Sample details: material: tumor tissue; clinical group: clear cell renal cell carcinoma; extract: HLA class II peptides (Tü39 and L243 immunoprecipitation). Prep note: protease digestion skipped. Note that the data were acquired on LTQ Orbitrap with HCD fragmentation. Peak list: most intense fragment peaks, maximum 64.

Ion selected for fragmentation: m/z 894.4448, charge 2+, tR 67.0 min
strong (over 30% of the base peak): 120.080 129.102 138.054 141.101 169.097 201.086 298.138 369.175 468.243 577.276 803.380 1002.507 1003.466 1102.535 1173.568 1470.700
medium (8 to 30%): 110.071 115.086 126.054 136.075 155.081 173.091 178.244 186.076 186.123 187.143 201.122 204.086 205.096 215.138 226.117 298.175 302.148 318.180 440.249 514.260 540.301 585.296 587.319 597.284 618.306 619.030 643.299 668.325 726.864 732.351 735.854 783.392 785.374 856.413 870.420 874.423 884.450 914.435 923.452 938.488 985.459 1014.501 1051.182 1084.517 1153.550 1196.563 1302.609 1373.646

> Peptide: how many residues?
Peptide length = 18 residues.

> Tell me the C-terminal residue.
Alanine, written A.

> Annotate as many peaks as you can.
120.080 F immonium | 201.086 y2-H2O | 205.096 b2 | 298.138 int(PAE) | 318.180 b3 | 369.175 int(PAEA) | 468.243 int(PAEAV) | 597.284 int(PAEAVE) | 618.306 y6 | 643.299 y13-NH3²⁺ | 726.864 b15-H2O²⁺ | 732.351 y7 | 735.854 b15²⁺ | 783.392 y16-H2O²⁺ | 785.374 y8-H2O | 803.380 y8 | 856.413 y9-H2O | 874.423 y9 | 985.459 y10-H2O | 1003.466 y10 | 1084.517 y11-H2O | 1102.535 y11 | 1153.550 b12-NH3 | 1173.568 y12 | 1302.609 y13 | 1373.646 y14 | 1470.700 b15

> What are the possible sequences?
FGLPAEAVEAANKGDVEA 99%

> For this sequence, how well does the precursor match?
That is an error of +0.7 ppm, since the calculated m/z is 894.4441.

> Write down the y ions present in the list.
y6, y7, y8, y9, y10, y11, y12, y13 and y14.

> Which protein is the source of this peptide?
Proteasomal ubiquitin receptor ADRM1 (ADRM1, Q16186), residues 359 to 376.